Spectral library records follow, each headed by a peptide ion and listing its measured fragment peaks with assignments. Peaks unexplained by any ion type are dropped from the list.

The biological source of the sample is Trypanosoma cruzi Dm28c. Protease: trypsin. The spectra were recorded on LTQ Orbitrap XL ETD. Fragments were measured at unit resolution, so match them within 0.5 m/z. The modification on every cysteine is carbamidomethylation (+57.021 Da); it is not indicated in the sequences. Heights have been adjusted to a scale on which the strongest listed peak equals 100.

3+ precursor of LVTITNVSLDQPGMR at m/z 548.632
213.05 12 b2
408.60 12 y7++
452.29 31 y8++
460.21 100 y4
461.17 16 y4 isotope
571.26 12 y5-NH3
588.26 19 y5
609.37 17 y11++
624.35 10 b6-H2O
642.36 15 b6
703.23 55 y6
704.28 12 y6 isotope
716.48 69 y13++
723.43 19 b7-H2O
735.51 17 b14++
741.41 23 b7
810.48 23 b8-H2O
811.46 9 b8-H2O isotope
816.34 15 y7
903.44 17 y8
Probability: 0.99

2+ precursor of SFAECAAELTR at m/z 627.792
207.11 16 a2
235.04 18 b2
276.11 20 y2
389.18 43 y3
518.26 59 y4
519.34 23 y4 isotope
589.36 93 y5
590.38 34 y5 isotope
648.31 25 b6-H2O
660.33 53 y6
661.28 20 y6 isotope
820.39 100 y7
821.48 19 y7 isotope
866.28 22 b8
949.40 40 y8
1020.39 52 y9
1021.45 21 y9 isotope
Probability: 0.99